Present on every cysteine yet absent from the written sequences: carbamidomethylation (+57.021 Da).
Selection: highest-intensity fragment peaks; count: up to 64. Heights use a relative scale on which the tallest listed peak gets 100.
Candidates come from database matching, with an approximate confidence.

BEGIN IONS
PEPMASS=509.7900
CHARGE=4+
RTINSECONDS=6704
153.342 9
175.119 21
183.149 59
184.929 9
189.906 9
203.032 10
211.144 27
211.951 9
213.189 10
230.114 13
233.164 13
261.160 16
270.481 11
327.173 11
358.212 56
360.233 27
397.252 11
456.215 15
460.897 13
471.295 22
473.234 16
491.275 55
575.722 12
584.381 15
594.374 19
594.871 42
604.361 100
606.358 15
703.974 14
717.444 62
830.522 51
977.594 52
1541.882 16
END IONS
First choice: TQKTDQFPLFLIIMGKR (prob. 99%)
Matched intensity: 74%; Backbone bonds with an ion: 10 of 16
Assigned peaks:
| m/z | ion |
|---|---|
| 175.119 | y1 |
| 183.149 | internal-PL-CO |
| 211.144 | internal-PL |
| 230.114 | b2 |
| 233.164 | internal-LF-CO |
| 261.160 | internal-LF |
| 358.212 | b3 |
| 360.233 | y3 |
| 471.295 | internal-PLFL |
| 473.234 | internal-QKTD |
| 491.275 | y4 |
| 584.381 | internal-PLFLI |
| 594.374 | y10++ |
| 604.361 | y5 |
| 717.444 | y6 |
| 830.522 | y7 |
| 977.594 | y8 |

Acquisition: Species sampled: Homo sapiens. Sample conditions: material: cultured cells; fraction: HILIC fraction 13. The peptides result from digestion with trypsin. Fragmented using HCD.